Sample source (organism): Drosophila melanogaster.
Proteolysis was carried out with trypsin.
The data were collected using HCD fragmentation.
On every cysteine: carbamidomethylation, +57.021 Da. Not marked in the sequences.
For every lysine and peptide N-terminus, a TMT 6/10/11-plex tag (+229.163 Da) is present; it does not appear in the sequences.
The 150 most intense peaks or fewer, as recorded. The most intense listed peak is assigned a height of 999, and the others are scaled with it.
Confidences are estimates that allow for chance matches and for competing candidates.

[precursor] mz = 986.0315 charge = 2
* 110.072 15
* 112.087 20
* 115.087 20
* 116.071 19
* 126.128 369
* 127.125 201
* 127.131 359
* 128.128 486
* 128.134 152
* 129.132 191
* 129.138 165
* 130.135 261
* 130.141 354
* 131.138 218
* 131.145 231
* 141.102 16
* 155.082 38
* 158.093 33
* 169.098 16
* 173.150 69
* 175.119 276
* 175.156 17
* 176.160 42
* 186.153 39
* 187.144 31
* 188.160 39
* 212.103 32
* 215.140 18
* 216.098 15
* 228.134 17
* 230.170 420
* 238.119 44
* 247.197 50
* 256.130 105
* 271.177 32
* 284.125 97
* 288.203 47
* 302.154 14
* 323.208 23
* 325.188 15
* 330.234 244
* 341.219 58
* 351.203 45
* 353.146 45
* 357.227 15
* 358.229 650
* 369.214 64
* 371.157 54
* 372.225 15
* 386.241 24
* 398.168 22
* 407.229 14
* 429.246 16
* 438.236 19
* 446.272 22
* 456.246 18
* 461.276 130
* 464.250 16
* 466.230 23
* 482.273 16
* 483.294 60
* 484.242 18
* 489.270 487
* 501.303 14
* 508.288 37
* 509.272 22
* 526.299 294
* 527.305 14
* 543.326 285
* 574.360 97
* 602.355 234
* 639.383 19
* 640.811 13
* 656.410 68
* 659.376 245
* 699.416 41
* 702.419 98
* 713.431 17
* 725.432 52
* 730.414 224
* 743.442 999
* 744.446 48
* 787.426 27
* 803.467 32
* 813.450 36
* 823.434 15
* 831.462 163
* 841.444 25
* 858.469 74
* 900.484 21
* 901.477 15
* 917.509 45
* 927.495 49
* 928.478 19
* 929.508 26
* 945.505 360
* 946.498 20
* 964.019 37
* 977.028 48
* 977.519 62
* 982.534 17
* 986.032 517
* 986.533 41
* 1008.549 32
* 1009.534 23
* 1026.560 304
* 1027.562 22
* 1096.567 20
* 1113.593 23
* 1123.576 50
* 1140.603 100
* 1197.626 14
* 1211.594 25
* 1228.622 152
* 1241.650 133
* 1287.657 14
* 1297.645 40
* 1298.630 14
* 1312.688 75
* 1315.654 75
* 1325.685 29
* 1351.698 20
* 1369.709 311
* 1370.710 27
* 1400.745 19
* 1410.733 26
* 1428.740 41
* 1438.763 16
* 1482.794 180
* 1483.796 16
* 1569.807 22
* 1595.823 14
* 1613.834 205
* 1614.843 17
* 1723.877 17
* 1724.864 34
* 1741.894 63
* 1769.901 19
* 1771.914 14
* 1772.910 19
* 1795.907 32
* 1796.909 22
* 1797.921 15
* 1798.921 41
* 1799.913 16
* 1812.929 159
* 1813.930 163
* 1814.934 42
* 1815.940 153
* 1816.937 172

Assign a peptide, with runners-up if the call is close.
QMLGATNPADSLPGTIR (99%)

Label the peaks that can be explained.
743.442 (y7), 358.229 (b1), 986.032 (parent^2+), 489.270 (b2), 128.128 (reporter ion), 230.170 (whole tag), 126.128 (reporter ion), 945.505 (b7), 127.131 (reporter ion), 130.141 (reporter ion), 1369.709 (y14), 1026.560 (y10), 526.299 (y5-17), 543.326 (y5), 175.119 (y1), 130.135 (reporter ion), 659.376 (b4), 330.234 (a1), 602.355 (b3), 131.145 (reporter ion), 730.414 (b5), 131.138 (reporter ion), 1613.834 (y16), 127.125 (reporter ion), 129.132 (reporter ion), 1482.794 (y15), 129.138 (reporter ion), 831.462 (b6), 1228.622 (b10), 128.134 (reporter ion), 1241.650 (y12), 461.276 (a2), 256.130 (int PGT), 1140.603 (y11), 702.419 (a5), 284.125 (int PAD), 574.360 (a3), 1315.654 (b11), 1312.688 (y13), 858.469 (y8), 656.410 (y6), 369.214 (int LPGT), 371.157 (int PADS), 725.432 (y7-18), 1123.576 (y11-17), 927.495 (b7-18), 977.028 (parent-18^2+), 744.446 (y7 iso1), 288.203 (y2), 917.509 (a7), 238.119 (int PGT-18), 1428.740 (b12), 986.533 (parent^2+ iso1), 1297.645 (b11-18), 155.082 (int PG), 813.450 (b6-18), 158.093 (y1-17), 803.467 (a6), 212.103 (int NP), 1008.549 (y10-18), 271.177 (y2-17), 187.144 (int TI-28), 1370.710 (y14 iso1), 1410.733 (b12-18), 929.508 (y9), 841.444 (y8-17), 1211.594 (b10-17), 1009.534 (y10-17), 1113.593 (b9), 398.168 (int NPAD), 446.272 (y4), 1027.562 (y10 iso1), 1096.567 (b9-17), 112.087 (immonium R-17), 1351.698 (y14-18), 1400.745 (a12), 928.478 (b7-17), 639.383 (y6-17), 484.242 (int PADSL), 215.140 (int TI), 1614.843 (y16 iso1), 141.102 (int PA-28), 169.098 (int PA), 429.246 (y4-17), 1483.796 (y15 iso1), 372.225 (y3-17), 216.098 (int TN), 1287.657 (a11), 1298.630 (b11-17), 527.305 (y5-17 iso1), 302.154 (int MLG), 1595.823 (y16-18)